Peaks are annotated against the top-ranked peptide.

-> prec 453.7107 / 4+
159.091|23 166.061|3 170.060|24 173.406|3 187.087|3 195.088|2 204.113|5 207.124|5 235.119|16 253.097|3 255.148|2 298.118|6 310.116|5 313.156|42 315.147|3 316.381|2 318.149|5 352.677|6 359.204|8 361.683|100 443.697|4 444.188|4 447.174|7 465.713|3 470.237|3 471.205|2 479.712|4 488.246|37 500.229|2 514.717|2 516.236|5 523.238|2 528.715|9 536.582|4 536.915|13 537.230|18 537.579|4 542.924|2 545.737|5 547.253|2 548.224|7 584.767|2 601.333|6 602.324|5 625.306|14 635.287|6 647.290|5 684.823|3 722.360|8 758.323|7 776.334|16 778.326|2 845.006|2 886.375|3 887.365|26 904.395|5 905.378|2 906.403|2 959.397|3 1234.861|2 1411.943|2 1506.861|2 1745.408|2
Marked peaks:
ion	m/z
y3 +SPR	359.204
y4 +E	488.246
y5 +H	625.306
y5++	313.156
y6 +P	722.360
y6++	361.683
y9++ +GHD	516.236
y10++ +H	584.767
y11++ +T	635.287
y12++ +V	684.823
b2 +WQ	315.147
b3 +E	444.188
b9++	545.737
y2-NH3	255.148
y4-H2O	470.237
y6-H2O++	352.677
b2-NH3	298.118
b8-NH3++	479.712
b9-NH3++	537.230
internal HG	195.088
internal PH-CO	207.124
internal PH	235.119
internal GHD	310.116
internal HGHD	447.174
Imm-W	159.091
Proposed peptides:
- WQEVTHGHDPHESPR (99%)
PTMs: none | Formula: C78H110N26O25 | Matched intensity: 63% | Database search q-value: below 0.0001 | Source protein: NADH-quinone oxidoreductase subunit L (nuoL, A0A0D8FYQ5) | Species: Ferrimicrobium acidiphilum | Precursor neutral mass: 1810.814 Da | Stretches of unproven order: W1-Q2, G7-D9, S13-R15

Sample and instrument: This one is from Ferrimicrobium acidiphilum DSM 19497. Sample conditions: strain: DSM 19497; material: cells. Proteins were proteolysed with trypsin. Data were collected with HCD fragmentation on Orbitrap Fusion.